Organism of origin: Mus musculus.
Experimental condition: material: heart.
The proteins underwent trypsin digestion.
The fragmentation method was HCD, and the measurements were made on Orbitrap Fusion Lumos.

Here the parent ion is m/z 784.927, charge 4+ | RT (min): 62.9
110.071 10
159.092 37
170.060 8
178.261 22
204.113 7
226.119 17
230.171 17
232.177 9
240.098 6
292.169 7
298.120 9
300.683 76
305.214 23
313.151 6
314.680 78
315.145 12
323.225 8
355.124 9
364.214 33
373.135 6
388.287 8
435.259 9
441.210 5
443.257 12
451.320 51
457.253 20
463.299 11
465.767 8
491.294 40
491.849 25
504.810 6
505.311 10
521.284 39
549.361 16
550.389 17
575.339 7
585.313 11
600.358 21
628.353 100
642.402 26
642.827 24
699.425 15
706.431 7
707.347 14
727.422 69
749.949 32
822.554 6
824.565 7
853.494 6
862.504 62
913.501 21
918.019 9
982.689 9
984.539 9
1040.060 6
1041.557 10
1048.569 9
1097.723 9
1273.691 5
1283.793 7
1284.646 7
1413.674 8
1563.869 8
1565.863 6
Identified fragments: 451.320 -> y(1) +K[TMTpro] | 550.389 -> y(2) +V | 982.689 -> y(3) +K[TMTpro] | 491.849 -> y(3) 2+ | 1097.723 -> y(4) +D | 549.361 -> y(4) 2+ | 1283.793 -> y(5) +W | 642.402 -> y(5) 2+ | 706.431 -> y(6) 2+ +Q | 749.949 -> y(7) 2+ +S | 862.504 -> y(9) 2+ +PQ | 575.339 -> y(9) 3+ | 984.539 -> y(11) 2+ +DE | 1048.569 -> y(12) 2+ +Q | 491.294 -> b(1) +[TMTpro]-W | 628.353 -> b(2) +H | 314.680 -> b(2) 2+ | 727.422 -> b(3) +V | 364.214 -> b(3) 2+ | 913.501 -> b(4) +W | 457.253 -> b(4) 2+ | 1041.557 -> b(5) +Q | 521.284 -> b(5) 2+ | 585.313 -> b(6) 2+ +Q | 1284.646 -> b(7) +D | 642.827 -> b(7) 2+ | 707.347 -> b(8) 2+ +E | 853.494 -> y(9)-H2O 2+ | 918.019 -> y(10)-H2O 2+ | 1040.060 -> y(12)-NH3 2+ | 463.299 -> a(1) | 600.358 -> a(2) | 699.425 -> a(3) | 226.119 -> int PQ | 313.151 -> int PQS | 315.145 -> int WQ | 355.124 -> int QDE-H2O | 373.135 -> int QDE | 441.210 -> int PQSQ | 110.071 -> imm. H | 159.092 -> imm. W | 305.214 -> intact tag
Best candidate: [TMTpro]-WHVWQQDEPQSQWDK[TMTpro]VK[TMTpro]
Certainty: confident
Formula: C126[13C]21H217N31[15N]6O38; Theoretical neutral mass: 3135.6712 Da; Explained intensity: 78%; Backbone bonds with an ion: 15 of 16; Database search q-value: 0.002; Protein match: Apolipoprotein A-I (Apoa1, Q00623); Organism: Mus musculus; Cleavage: one end was not made by the enzyme; Residues whose order the peaks leave open: P9-Q10